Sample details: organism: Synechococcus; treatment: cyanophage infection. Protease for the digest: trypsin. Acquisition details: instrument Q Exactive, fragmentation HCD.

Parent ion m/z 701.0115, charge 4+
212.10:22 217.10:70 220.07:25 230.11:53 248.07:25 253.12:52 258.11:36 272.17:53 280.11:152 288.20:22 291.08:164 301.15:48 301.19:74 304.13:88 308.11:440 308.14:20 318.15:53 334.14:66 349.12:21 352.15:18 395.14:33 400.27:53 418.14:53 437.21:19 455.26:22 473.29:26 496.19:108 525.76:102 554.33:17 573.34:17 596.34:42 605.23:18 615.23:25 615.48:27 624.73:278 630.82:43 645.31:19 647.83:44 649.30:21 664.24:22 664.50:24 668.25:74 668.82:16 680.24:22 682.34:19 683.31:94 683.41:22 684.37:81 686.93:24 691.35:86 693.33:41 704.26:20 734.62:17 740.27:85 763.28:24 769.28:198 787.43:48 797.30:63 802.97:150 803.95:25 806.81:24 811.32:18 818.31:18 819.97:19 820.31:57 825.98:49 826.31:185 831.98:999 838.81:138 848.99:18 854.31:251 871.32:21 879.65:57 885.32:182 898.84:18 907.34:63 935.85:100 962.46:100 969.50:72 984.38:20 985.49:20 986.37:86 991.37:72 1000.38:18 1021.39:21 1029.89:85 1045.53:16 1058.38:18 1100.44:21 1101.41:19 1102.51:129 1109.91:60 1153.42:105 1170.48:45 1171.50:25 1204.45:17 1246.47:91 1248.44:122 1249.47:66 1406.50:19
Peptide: FC[+57.0215]STSC[+57.0215]STGHANNEPC[+57.0215]HGEGSC[+57.0215]GC[+57.0215]K
Probability correct: 99%
Theoretical neutral mass: 2800.0153 Da | Precursor error: +0.6 ppm | Intensity explained: 58% | Cleavages seen: 15 of 24 | Measured neutral mass: 2800.017 Da | Residues the ladder does not order: A11-E14, P15-C16, G20-K25
Interpreted peaks:
220.07  internal-C[+57.0215]S-CO
248.07  internal-C[+57.0215]S
280.11  a2+
308.11  b2+
349.12  internal-C[+57.0215]ST
395.14  b3+
496.19  b4+
605.23  y16+++
624.73  y11++
664.24  y24++++
664.50  y24++++ iso1
668.25  y6+
680.24  y12-H2O++
686.93  y19+++
704.26  b13-NH3++
740.27  y20+++
769.28  y21+++
797.30  y7+
802.97  y22+++
831.98  y23+++
838.81  y15++
854.31  y8+
885.32  y24+++
898.84  y16-NH3++
907.34  y16++
935.85  y17++
986.37  y18++
991.37  y9+
1021.39  y19-NH3++
1029.89  y19++
1058.38  b19-H2O++
1101.41  y20-NH3++
1109.91  y20++
1153.42  y21++
1248.44  y11+
1406.50  b13-H2O+